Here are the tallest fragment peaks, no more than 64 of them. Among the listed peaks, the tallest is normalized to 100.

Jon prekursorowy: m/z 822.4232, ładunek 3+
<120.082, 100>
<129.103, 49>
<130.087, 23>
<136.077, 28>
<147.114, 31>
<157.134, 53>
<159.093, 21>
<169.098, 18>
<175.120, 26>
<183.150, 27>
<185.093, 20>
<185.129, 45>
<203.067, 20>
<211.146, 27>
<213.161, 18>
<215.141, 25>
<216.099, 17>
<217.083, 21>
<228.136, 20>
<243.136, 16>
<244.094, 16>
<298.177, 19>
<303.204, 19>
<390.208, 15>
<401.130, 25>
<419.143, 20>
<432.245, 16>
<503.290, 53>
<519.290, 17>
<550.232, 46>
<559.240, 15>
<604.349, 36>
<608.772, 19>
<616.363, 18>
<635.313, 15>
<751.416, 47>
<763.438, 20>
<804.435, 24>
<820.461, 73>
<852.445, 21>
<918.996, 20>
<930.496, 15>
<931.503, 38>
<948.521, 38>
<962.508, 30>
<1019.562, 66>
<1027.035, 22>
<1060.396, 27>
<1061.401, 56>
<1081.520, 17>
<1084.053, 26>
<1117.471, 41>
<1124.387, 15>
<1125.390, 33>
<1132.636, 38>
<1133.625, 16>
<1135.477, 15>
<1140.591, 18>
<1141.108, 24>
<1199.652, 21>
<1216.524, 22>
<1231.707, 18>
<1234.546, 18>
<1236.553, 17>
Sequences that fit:
1. TN(deam)DLAGDGTTTSVVLAQGFIAEGVK (0.85)
Modifications: deamidation on N2; Calculated monoisotopic mass: 2464.2333 Da; Error: +5.9 ppm; Bonds covered: 13 of 24
Marked peaks: y1 at 147.114; y3 at 303.204; y4 at 432.245; y5 at 503.290; y6 at 616.363; y7 at 763.438; y8 at 820.461; y9 at 948.521; y10 at 1019.562; y11 at 1132.636; y12 at 1231.707; b2 at 217.083; b12 at 1135.477; b13 at 1234.546; y1-H2O at 129.103; y1-NH3 at 130.087; y5-H2O(2+) at 243.136; y9-H2O at 930.496; y9-NH3 at 931.503; y15-NH3(2+) at 751.416; b12-H2O at 1117.471; b13-H2O at 1216.524; int LA-CO at 157.134; int LA at 185.129; int VL at 213.161; int AGD at 244.094; immonium F at 120.082

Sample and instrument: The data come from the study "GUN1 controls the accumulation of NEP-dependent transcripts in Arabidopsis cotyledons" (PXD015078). Origin (species): Arabidopsis thaliana. The sample: strain: Col-0; genotype: wild type; material: seedlings (cotyledons); treatment: none (no lincomycin); time: 6 days after sowing; extract: soluble protein fraction. Digestion was done with trypsin. The peptides were measured on Q Exactive.